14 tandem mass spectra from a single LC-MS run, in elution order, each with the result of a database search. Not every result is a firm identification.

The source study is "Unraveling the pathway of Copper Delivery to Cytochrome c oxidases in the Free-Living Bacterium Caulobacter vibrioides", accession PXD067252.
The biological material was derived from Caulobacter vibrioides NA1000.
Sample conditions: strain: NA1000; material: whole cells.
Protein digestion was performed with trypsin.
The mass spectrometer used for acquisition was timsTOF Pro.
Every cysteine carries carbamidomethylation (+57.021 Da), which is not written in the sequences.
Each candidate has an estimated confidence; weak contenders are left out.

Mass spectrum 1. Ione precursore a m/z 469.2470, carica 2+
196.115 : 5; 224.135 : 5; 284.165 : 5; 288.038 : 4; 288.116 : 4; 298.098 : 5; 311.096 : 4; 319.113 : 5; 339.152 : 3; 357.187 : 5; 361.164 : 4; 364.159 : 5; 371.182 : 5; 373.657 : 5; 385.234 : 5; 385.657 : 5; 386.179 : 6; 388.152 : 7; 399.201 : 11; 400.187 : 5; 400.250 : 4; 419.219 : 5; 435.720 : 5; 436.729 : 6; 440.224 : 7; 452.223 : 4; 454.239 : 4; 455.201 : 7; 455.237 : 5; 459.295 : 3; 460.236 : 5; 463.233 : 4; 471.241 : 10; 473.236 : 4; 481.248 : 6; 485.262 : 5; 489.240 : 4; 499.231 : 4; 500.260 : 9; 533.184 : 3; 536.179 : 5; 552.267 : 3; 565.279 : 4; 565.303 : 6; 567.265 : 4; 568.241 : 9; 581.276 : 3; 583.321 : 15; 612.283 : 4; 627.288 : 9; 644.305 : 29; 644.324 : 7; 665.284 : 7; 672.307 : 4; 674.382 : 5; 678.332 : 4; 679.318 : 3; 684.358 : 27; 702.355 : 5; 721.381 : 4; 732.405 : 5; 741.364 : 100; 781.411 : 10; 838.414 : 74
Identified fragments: 741.364 = y(7), 838.414 = y(8), 644.305 = y(6), 627.288 = y(6)-NH3, 500.260 = y(4), 386.179 = y(3)-NH3, 460.236 = p-H2O++, 371.182 = y(7)++
Top candidate: VPPSGPNNR
Match probability: 0.65
Next best: none found
Observed mass: 936.479 Da

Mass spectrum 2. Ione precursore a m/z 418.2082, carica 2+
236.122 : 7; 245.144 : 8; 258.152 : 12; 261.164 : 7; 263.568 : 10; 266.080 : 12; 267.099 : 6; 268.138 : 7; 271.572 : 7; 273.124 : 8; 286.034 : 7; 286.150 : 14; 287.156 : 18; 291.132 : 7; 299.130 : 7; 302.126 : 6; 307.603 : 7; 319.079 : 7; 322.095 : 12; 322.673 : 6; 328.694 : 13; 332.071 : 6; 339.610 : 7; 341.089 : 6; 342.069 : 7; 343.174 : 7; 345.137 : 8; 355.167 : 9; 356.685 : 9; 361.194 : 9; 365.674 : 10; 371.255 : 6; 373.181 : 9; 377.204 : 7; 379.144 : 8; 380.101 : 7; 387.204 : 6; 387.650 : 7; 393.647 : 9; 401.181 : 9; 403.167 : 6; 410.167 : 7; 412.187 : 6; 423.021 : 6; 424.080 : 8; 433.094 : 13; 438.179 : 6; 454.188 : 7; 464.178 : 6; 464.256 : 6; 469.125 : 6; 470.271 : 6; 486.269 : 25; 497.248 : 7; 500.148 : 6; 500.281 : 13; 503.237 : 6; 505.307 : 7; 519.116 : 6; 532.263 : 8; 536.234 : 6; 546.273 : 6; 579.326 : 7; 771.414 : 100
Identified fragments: -
Top candidate: none found
Observed mass: 834.402 Da

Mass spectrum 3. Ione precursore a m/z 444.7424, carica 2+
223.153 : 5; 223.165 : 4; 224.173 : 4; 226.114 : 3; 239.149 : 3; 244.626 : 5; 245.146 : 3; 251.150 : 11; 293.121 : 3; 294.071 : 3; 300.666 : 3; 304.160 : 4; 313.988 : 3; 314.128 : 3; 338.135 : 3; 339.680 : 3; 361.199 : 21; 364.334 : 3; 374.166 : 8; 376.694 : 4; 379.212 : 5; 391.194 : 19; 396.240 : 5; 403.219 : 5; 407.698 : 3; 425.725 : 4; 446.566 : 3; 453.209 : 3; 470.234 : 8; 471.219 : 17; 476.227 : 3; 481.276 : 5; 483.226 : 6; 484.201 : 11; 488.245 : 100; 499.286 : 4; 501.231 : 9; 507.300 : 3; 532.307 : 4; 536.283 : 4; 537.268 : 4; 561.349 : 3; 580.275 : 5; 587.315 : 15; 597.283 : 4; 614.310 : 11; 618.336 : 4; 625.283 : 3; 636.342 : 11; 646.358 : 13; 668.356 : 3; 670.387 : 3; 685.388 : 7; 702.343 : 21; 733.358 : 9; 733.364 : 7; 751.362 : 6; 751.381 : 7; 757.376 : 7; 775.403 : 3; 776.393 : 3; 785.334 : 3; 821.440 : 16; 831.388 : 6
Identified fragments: -
Top candidate: no reliable match
Observed mass: 887.470 Da

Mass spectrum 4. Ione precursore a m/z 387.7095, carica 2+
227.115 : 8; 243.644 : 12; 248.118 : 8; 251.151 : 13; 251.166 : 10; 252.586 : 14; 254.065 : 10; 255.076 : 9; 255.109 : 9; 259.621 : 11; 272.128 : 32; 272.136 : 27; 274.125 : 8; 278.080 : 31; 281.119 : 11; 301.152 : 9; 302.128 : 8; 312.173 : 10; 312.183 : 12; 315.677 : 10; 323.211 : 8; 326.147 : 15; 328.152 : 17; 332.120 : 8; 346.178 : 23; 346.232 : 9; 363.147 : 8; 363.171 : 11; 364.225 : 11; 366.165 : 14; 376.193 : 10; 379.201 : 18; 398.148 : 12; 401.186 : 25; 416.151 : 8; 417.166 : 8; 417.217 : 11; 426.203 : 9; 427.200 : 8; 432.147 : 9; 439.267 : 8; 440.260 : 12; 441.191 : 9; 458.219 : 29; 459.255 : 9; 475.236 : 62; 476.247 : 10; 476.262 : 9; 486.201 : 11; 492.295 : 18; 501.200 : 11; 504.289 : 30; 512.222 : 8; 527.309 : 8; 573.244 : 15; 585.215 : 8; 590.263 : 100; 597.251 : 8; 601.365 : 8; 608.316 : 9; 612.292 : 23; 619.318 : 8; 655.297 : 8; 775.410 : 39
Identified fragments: -
Top candidate: unknown
Observed mass: 773.404 Da

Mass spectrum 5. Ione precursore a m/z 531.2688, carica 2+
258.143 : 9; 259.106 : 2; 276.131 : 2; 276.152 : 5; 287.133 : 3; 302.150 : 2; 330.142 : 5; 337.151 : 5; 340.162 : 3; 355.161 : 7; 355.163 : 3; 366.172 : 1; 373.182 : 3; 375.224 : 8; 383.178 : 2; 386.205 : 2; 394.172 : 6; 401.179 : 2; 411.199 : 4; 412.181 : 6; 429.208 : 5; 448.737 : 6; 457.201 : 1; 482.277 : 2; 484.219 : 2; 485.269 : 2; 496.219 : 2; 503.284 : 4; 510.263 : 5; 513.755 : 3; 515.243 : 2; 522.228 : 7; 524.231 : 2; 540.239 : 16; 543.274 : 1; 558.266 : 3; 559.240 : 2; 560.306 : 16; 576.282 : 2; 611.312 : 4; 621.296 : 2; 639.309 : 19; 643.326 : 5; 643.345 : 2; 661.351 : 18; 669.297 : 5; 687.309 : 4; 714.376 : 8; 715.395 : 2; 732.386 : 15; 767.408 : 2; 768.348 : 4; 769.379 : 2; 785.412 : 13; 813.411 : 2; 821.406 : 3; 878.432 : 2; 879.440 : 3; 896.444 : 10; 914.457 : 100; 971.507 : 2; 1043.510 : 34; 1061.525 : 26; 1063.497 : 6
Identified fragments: -
Top candidate: none found
Observed mass: 1060.523 Da

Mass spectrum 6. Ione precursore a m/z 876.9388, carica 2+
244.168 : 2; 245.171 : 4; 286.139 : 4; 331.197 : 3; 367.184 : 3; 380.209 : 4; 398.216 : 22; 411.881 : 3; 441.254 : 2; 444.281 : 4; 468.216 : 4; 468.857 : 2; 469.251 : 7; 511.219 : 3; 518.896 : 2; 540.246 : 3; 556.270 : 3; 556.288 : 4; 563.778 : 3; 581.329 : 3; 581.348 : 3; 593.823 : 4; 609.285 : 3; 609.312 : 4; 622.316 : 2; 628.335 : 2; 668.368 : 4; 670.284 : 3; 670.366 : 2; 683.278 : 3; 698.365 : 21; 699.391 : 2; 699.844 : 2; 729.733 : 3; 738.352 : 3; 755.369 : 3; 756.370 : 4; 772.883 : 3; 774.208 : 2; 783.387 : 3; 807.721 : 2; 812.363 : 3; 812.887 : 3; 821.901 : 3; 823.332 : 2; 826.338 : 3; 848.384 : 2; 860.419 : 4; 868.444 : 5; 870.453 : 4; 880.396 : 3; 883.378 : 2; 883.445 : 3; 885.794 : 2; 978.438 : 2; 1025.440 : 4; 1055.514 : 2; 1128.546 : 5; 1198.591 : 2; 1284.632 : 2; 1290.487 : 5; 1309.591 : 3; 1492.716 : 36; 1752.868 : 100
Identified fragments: -
Top candidate: not identified
Observed mass: 1751.863 Da

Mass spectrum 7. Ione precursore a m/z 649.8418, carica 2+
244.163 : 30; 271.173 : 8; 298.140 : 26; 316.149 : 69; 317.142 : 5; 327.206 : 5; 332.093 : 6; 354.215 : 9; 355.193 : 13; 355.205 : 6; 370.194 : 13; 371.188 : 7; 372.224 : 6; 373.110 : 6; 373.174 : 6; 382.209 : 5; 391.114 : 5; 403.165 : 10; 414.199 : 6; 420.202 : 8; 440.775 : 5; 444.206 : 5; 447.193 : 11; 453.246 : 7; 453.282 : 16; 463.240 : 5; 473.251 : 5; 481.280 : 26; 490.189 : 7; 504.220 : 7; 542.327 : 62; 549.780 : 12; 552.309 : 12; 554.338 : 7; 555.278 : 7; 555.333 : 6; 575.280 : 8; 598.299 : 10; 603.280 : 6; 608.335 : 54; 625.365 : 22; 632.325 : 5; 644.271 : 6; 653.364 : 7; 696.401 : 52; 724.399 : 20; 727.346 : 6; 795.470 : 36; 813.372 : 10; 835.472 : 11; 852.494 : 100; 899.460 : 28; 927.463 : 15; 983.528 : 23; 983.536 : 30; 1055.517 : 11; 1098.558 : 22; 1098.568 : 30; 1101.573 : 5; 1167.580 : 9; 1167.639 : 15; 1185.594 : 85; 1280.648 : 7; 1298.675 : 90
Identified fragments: -
Top candidate: no peptide assigned
Observed mass: 1297.669 Da

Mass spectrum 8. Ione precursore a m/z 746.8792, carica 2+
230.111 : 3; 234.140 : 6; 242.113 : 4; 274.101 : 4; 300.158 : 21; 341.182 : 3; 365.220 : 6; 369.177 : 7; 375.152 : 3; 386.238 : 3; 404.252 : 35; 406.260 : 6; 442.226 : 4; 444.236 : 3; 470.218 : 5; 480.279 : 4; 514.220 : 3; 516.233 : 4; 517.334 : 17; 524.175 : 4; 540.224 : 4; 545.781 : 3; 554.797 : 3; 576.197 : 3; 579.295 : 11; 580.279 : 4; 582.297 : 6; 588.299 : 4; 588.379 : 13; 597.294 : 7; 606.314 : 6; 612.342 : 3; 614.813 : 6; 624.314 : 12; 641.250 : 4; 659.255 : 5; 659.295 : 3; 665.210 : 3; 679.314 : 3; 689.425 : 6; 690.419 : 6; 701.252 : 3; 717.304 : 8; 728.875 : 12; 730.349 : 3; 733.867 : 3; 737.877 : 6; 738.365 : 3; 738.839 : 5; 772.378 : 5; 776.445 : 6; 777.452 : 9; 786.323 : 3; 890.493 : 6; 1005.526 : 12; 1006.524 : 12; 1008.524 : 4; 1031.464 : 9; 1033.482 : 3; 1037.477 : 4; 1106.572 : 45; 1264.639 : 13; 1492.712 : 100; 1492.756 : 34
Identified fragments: -
Top candidate: no confident match
Observed mass: 1491.744 Da

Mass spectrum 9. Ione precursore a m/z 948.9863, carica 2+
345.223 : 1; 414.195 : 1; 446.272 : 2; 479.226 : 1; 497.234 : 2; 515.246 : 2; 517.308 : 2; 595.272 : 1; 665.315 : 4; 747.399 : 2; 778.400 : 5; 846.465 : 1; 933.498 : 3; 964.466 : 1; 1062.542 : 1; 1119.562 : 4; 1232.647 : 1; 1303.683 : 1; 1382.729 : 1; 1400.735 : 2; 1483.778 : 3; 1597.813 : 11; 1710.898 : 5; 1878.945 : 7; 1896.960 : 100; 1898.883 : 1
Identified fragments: -
Top candidate: no reliable match
Observed mass: 1895.958 Da

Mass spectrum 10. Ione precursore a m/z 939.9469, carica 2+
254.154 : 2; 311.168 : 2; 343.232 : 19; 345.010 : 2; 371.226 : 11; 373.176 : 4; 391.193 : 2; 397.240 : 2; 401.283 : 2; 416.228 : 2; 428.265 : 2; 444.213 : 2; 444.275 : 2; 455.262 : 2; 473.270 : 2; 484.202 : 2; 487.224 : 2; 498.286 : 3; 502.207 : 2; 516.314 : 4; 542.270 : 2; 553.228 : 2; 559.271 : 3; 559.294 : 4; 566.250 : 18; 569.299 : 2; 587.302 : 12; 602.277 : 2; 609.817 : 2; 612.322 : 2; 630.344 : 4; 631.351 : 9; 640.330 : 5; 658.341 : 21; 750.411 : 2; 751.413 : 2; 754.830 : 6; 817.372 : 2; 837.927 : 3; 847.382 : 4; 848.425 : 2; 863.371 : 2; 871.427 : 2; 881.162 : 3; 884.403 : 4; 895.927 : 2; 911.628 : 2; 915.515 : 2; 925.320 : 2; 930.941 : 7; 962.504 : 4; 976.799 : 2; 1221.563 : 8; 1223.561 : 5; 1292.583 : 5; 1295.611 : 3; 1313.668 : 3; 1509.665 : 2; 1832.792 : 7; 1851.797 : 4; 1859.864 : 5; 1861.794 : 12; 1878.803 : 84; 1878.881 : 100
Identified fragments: -
Top candidate: none found
Observed mass: 1877.879 Da

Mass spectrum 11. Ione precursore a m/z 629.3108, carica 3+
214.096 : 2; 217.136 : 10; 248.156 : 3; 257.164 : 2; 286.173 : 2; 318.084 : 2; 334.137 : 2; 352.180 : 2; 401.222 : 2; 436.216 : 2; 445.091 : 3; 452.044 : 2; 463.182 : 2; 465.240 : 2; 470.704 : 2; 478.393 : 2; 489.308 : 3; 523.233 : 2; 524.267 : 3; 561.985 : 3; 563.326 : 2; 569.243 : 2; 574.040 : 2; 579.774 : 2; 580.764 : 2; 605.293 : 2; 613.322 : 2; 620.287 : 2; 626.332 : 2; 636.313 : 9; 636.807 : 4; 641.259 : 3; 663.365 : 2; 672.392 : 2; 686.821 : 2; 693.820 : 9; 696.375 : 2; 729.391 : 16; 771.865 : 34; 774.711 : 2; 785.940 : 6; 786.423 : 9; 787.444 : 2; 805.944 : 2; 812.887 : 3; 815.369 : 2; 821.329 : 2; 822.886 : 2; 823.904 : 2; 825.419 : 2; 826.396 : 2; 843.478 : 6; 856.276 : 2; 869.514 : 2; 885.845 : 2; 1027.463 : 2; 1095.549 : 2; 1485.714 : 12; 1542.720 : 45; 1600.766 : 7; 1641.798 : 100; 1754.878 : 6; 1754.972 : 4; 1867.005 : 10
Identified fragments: -
Top candidate: not identified
Observed mass: 1884.911 Da

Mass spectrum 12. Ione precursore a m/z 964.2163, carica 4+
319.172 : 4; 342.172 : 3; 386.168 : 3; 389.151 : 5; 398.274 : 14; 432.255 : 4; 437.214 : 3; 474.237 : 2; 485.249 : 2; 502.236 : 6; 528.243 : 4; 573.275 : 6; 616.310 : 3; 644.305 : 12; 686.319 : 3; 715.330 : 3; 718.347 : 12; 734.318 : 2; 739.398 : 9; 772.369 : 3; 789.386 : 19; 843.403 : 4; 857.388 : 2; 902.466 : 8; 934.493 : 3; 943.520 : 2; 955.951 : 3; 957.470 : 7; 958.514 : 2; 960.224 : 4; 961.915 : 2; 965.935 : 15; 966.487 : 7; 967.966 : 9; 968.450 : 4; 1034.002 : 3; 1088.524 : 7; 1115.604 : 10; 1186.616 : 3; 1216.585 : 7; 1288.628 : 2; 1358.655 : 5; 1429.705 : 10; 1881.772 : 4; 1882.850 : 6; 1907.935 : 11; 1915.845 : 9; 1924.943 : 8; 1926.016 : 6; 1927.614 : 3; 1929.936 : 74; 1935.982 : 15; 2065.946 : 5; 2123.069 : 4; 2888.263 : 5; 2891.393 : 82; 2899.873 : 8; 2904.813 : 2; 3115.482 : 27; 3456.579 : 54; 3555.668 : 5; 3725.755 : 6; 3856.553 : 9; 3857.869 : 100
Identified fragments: 3456.579 = y(30), 3115.482 = y(27), 398.274 = b(4), 739.398 = b(7), 3725.755 = y(33), 3555.668 = y(31), 2123.069 = b(20), 437.214 = y(7)-NH3++, 857.388 = y(14)-H2O++
Top candidate: KGIVPEDPTLRPASEAGQFEPEVEEEEEDFRAPR
Match probability: 0.60
Next best: none found
Observed mass: 3852.836 Da

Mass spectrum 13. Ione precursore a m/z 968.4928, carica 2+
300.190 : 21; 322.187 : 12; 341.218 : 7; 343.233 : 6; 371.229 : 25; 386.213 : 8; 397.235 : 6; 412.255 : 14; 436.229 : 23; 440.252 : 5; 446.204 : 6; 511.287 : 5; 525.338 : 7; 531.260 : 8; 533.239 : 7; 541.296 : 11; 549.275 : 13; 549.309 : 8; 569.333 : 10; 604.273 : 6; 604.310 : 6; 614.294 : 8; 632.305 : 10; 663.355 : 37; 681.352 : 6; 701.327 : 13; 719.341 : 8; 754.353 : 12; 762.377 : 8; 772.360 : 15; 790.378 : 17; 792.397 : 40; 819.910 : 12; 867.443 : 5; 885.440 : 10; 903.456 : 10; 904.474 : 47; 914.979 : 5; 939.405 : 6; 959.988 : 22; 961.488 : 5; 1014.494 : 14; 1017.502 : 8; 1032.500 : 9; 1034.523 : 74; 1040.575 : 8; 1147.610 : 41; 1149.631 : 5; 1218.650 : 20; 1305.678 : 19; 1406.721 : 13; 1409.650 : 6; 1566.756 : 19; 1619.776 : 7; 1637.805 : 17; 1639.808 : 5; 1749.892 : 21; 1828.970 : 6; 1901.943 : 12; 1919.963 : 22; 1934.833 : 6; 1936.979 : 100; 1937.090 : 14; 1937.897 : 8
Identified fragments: -
Top candidate: no reliable match
Observed mass: 1934.971 Da
Part of the spectrum fits: SVLACTSALELENLNFR, 2+, precursor 968.99. Ions: 300.190 = b(3), 322.187 = y(2), 371.229 = b(4), 436.229 = y(3), 531.260 = b(5), 632.305 = b(6), 663.355 = y(5), 719.341 = b(7), 790.378 = b(8), 792.397 = y(6), 903.456 = b(9), 1032.500 = b(10), 1034.523 = y(8), 1147.610 = y(9), 1218.650 = y(10), 1305.678 = y(11), 1406.721 = y(12), 1566.756 = y(13), 1637.805 = y(14)

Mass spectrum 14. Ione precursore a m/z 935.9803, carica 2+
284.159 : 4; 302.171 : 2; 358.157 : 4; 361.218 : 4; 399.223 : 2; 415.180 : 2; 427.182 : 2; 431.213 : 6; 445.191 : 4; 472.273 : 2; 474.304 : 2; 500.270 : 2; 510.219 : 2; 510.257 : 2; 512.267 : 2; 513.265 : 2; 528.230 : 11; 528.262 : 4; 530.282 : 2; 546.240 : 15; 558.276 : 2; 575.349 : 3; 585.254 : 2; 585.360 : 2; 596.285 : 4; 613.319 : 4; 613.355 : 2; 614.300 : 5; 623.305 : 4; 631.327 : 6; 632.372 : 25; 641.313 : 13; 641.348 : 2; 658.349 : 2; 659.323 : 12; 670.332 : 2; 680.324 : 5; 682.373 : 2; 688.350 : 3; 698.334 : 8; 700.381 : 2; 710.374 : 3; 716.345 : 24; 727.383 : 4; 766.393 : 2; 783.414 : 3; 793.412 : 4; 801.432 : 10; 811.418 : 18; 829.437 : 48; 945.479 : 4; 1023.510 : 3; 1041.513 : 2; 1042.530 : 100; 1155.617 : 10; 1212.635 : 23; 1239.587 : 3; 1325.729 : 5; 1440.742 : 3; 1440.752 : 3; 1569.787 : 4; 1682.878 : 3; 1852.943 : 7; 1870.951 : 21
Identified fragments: -
Top candidate: not identified
Observed mass: 1869.946 Da